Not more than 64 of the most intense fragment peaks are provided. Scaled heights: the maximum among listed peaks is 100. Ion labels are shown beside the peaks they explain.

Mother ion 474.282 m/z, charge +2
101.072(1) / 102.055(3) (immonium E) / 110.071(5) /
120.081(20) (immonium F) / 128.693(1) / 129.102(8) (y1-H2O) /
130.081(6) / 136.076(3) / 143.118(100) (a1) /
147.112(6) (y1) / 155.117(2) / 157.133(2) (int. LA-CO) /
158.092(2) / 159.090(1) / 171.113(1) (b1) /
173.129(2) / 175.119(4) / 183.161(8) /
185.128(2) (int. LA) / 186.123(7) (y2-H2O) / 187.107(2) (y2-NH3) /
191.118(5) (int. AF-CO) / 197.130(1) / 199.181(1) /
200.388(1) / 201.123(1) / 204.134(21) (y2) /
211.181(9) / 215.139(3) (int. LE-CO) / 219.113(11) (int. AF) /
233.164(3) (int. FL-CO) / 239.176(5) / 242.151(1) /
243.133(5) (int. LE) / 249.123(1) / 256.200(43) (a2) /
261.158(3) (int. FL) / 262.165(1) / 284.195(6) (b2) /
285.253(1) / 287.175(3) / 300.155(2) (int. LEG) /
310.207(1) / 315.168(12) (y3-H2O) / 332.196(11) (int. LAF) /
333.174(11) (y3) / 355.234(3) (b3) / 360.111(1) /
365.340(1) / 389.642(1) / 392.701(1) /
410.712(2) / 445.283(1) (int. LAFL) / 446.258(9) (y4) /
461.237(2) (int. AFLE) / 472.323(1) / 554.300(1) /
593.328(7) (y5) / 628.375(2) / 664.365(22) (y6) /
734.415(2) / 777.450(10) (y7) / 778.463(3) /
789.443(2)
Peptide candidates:
1. (cam)-LLAFLEGK | 0.90
PTMs: carbamidomethylation on the N-terminus; Calculated mass: 946.5488 Da; From protein: tRNA (32-2'-O)-methyltransferase regulator THADA (THADA, Q6YHU6); Location: 1917-1924; Species: Homo sapiens; Precursor neutral mass: 946.549 Da; Stretches of unproven order: none

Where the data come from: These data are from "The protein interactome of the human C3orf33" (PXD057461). This sample is of Homo sapiens origin. The proteins underwent trypsin digestion. Measurements were performed with Q Exactive as the instrument.